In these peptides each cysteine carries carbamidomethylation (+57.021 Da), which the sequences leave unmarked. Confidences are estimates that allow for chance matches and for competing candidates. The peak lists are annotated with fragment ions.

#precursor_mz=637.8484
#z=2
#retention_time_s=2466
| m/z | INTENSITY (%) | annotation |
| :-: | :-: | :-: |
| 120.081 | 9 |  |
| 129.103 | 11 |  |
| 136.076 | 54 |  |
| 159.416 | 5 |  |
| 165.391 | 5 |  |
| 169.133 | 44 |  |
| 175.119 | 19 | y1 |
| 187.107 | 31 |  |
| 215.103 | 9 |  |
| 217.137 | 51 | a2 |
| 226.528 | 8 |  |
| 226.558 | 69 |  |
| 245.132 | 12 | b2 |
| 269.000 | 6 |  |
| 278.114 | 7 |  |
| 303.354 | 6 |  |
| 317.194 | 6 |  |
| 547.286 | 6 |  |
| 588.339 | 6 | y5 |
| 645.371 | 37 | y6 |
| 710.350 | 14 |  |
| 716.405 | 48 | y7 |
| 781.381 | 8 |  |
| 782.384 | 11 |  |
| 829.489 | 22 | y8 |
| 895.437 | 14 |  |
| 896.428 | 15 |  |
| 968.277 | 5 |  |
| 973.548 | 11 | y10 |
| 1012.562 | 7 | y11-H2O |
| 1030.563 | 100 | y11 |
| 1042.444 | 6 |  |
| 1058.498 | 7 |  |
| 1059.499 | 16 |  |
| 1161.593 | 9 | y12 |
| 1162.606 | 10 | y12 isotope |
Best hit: IMGGSLAGSQVVR
Reliability: secure, 99%
Mods: none
Calculated monoisotopic mass: 1273.6813 Da
Intensity explained: 47%
Bond coverage: 8 of 12
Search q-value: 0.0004
Observed mass: 1273.682 Da
Order taken from the database: G4-S5, S9-V12
Apparently also in the isolation window: DVYNAYETAAR [z=2] - 215.103 -> b2, 317.194 -> y3, 547.286 -> y5, 710.350 -> y6, 781.381 -> y7, 1058.498 -> y9

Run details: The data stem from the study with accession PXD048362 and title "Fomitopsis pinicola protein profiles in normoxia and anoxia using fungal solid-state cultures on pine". organism=Fomitopsis pinicola. Protease: trypsin. Which instrument? Orbitrap Exploris 480.